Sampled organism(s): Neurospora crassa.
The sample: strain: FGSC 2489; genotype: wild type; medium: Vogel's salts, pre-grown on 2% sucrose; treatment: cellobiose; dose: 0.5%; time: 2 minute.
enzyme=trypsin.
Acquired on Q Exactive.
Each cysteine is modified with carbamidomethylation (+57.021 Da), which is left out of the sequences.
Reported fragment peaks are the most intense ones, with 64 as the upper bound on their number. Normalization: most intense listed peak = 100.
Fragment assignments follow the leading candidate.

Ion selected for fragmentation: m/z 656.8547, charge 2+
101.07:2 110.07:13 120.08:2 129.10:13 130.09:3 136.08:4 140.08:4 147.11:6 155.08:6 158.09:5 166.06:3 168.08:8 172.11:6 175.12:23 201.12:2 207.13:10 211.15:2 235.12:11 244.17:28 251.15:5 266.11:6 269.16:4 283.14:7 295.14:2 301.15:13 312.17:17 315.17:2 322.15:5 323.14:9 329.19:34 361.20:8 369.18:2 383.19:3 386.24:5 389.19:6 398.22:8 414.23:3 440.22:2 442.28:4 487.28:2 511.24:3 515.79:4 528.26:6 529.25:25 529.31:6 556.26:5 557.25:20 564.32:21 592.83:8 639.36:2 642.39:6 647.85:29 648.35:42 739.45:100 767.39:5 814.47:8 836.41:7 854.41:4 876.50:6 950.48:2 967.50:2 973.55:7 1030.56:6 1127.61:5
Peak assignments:
175.12 y1 +R
329.19 y3 +PG
442.28 y4 +I
529.31 y5 +S
642.39 y6 +L
739.45 y7 +P
876.50 y8 +H
973.55 y9 +P
487.28 y9(2+)
1030.56 y10 +G
515.79 y10(2+)
1127.61 y11 +P
564.32 y11(2+)
592.83 y12(2+) +G
283.14 b3 +QGP
312.17 y3-NH3
168.08 b2-H2O
266.11 b3-NH3
322.15 b4-H2O
323.14 b4-NH3
556.26 b6-H2O
557.25 b6-NH3
767.39 b8-NH3
854.41 b9-NH3
967.50 b10-NH3
101.07 a1
158.09 a2
647.85 parent-H2O(2+)
648.35 parent-NH3(2+)
155.08 internal GP
201.12 internal LS
207.13 internal PH-CO
211.15 internal PL
235.12 internal PH
389.19 internal PGPH
110.07 imm(H)
Possible identities: {"QGPGPHPLSIPGR": "probable"}
Modifications: none; Theoretical neutral mass: 1311.7048 Da; Error: -7.6 ppm; Explained intensity: 71%; Backbone bonds with an ion: 11 of 12; Precursor neutral mass: 1311.695 Da; Order taken from the database: P11-G12